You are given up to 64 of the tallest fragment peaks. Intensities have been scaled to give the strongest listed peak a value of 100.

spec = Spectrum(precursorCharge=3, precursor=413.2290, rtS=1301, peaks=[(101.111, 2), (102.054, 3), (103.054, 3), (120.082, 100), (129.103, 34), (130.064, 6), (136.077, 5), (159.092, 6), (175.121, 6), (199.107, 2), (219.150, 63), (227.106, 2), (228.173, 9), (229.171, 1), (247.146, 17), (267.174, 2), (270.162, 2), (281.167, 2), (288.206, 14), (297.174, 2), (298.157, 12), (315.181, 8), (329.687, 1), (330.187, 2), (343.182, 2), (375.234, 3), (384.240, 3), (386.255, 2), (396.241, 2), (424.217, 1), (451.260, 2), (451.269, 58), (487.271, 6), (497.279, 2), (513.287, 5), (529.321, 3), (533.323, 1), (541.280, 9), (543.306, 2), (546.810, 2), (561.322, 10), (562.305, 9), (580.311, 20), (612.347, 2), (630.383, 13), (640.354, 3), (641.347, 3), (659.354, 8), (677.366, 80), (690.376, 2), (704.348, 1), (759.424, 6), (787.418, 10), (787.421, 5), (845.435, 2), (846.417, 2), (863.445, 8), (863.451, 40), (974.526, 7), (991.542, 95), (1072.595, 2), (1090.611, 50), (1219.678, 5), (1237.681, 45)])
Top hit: FVKWPEYIR, confident
Modifications: none; Elemental formula: C62H88N14O13; Calculated monoisotopic mass: 1236.6655 Da; Explained intensity: 81%; Neutral mass: 1236.665 Da; Stretches of unproven order: none
Ion assignments:
| m/z | ion |
|---|---|
| 120.082 | Imm-F |
| 991.542 | y7 |
| 677.366 | y5 |
| 219.150 | a2 |
| 451.269 | y3 |
| 1090.611 | y8 |
| 1237.681 | precursor |
| 580.311 | y4 |
| 247.146 | b2 |
| 288.206 | y2 |
| 561.322 | b4 |
| 787.418 | b6 |
| 228.173 | int VK |
| 541.280 | int KWPE |
| 562.305 | y4-H2O |
| 863.445 | y6 |
| 315.181 | int KW |
| 659.354 | y5-H2O |
| 974.526 | y7-NH3 |
| 159.092 | Imm-W |
| 487.271 | y7-H2O²⁺ |
| 175.121 | y1 |
| 759.424 | a6 |
| 136.077 | Imm-Y |
| 641.347 | b5-NH3 |
| 102.054 | Imm-E |
| 543.306 | b4-H2O |
| 1072.595 | y8-H2O |
| 846.417 | y6-NH3 |
| 227.106 | int PE |
| 845.435 | y6-H2O |
| 199.107 | int PE-CO |
| 281.167 | b4²⁺ |
| 329.687 | b5²⁺ |
| 533.323 | a4 |

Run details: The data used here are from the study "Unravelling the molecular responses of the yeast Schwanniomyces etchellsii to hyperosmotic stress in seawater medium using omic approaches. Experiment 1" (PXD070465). Sample details: organism: Schwanniomyces etchellsii; strain: CECT 11406; material: yeast cells. The proteins were cleaved with trypsin. The data come from TripleTOF 6600+.